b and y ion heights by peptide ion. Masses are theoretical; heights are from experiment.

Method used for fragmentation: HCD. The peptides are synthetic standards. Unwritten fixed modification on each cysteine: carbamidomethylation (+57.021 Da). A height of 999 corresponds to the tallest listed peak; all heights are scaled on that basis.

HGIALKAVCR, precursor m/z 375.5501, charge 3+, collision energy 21
175.12, 35 y1+
190.11, 4 b4++
195.09, 70 b2+
217.61, 8 y3++
253.13, 100 y4++
308.17, 79 b3+
310.70, 36 b6++
317.18, 164 y5++
335.15, 179 y2+
346.22, 170 b7++
373.72, 40 y6++
379.21, 389 b4+
395.75, 34 b8++
409.24, 52 y7++
434.22, 373 y3+
465.78, 50 y8++
475.77, 4 b9++
492.29, 594 b5+
494.29, 352 y9++
505.26, 999 y4+
620.39, 77 b6+
633.35, 118 y5+
746.43, 8 y6+
817.47, 11 y7+

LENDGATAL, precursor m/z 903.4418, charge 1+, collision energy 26
203.14, 47 y2+
243.13, 368 b2+
304.19, 158 y3+
357.18, 320 b3+
375.22, 45 y4+
432.25, 89 y5+
472.20, 601 b4+
547.27, 122 y6+
600.26, 999 b6+
661.32, 382 y7+
701.31, 774 b7+
772.35, 910 b8+
790.36, 101 y8+

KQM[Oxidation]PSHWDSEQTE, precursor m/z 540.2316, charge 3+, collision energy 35
148.06, 999 y1+
249.11, 550 y2+
257.16, 40 b2+
363.17, 44 b6++
404.20, 111 b3+
456.21, 70 b7++
513.73, 301 b8++
557.24, 260 b9++
588.28, 41 b5+
621.76, 509 b10++
685.79, 240 b11++
725.34, 174 b6+
911.42, 28 b7+
1026.45, 41 b8+
1242.52, 32 b10+

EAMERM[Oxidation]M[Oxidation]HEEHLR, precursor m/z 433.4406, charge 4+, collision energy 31
175.12, 913 y1+
274.14, 131 y6+++
277.66, 103 y4++
288.20, 571 y2+
342.18, 192 y5++
410.71, 409 y6++
424.20, 512 y9+++
425.26, 432 y3+
467.21, 999 y10+++
484.22, 267 y7++
510.89, 848 y11+++
534.57, 231 y12+++
554.30, 659 y4+
683.35, 607 y5+

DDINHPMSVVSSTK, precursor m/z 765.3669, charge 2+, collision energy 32
147.11, 132 y1+
231.06, 52 b2+
248.16, 128 y2+
335.19, 90 y3+
344.15, 93 b3+
422.22, 190 y4+
458.19, 52 b4+
468.25, 45 y9++
505.22, 19 b9++
521.29, 113 y5+
536.78, 145 y10++
554.76, 11 b10++
593.80, 108 y11++
595.25, 311 b5+
620.36, 28 y6+
650.34, 97 y12++
692.30, 13 b6+
707.39, 68 y7+
707.85, 55 y13++
823.34, 46 b7+
838.43, 81 y8+
910.37, 66 b8+
935.49, 999 y9+
1009.44, 108 b9+
1072.55, 104 y10+
1108.51, 110 b10+
1186.59, 63 y11+
1195.54, 44 b11+
1282.57, 22 b12+
1383.62, 16 b13+

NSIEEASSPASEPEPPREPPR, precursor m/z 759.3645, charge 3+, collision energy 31
175.12, 86 y1+
202.08, 337 b2+
315.17, 366 b3+
369.22, 329 y3+
424.74, 166 y7++
444.21, 132 b4+
537.79, 236 y9++
573.25, 66 b5+
602.31, 45 y10++
644.29, 50 b6+
645.83, 57 y11++
681.34, 58 y12++
729.87, 810 y13++
773.39, 417 y14++
816.90, 819 y15++
848.47, 141 y7+
852.42, 688 y16++
916.94, 585 y17++
954.43, 38 b18++
981.46, 999 y18++
1038.01, 140 y19++
1074.57, 50 y9+

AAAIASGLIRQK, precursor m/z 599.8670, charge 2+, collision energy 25
143.08, 107 b2+
147.11, 45 y1+
214.12, 559 b3+
275.17, 52 y2+
327.20, 327 b4+
398.24, 148 b5+
401.25, 31 y7++
431.27, 153 y3+
436.77, 132 y8++
462.78, 12 b10++
485.27, 52 b6+
493.31, 345 y9++
526.81, 9 b11++
528.83, 455 y10++
542.29, 44 b7+
544.36, 130 y4+
564.35, 123 y11++
655.38, 64 b8+
657.44, 74 y5+
714.46, 340 y6+
768.46, 25 b9+
801.49, 674 y7+
872.53, 999 y8+
924.56, 75 b10+
985.62, 107 y9+
1052.62, 50 b11+
1056.65, 51 y10+

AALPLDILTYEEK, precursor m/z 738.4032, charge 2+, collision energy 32
143.08, 209 b2+
147.11, 283 y1+
256.17, 169 b3+
276.16, 106 y2+
353.22, 56 b4+
405.20, 58 y3+
568.26, 256 y4+
610.82, 864 y10++
667.37, 104 y11++
669.31, 336 y5+
782.39, 392 y6+
895.48, 182 y7+
1010.50, 751 y8+
1123.59, 371 y9+
1220.64, 999 y10+

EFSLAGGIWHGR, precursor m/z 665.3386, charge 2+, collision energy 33
175.12, 187 y1+
232.14, 255 y2+
277.12, 166 b2+
364.15, 191 b3+
369.20, 173 y3+
391.71, 48 y7++
427.23, 104 y8++
477.23, 17 b4+
483.77, 43 y9++
527.28, 49 y10++
548.27, 17 b5+
555.28, 276 y4+
668.36, 85 y5+
725.38, 175 y6+
782.41, 999 y7+
853.44, 908 y8+
961.48, 16 b9+
966.53, 201 y9+
1053.56, 334 y10+

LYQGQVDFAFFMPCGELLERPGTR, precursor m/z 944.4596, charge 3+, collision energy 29
175.12, 77 y1+
277.15, 194 b2+
405.21, 124 b3+
430.24, 98 y4+
462.23, 49 b4+
586.34, 50 y5+
590.29, 46 b5+
689.36, 42 b6+
692.85, 295 y12++
758.37, 201 y13++
831.91, 275 y14++
905.44, 443 y15++
940.96, 410 y16++
1014.50, 629 y17++
1022.49, 45 b9+
1072.01, 974 y18++
1121.54, 686 y19++
1185.57, 177 y20++
1214.08, 999 y21++
1278.11, 252 y22++
1278.61, 373 b22++
1359.64, 43 y23++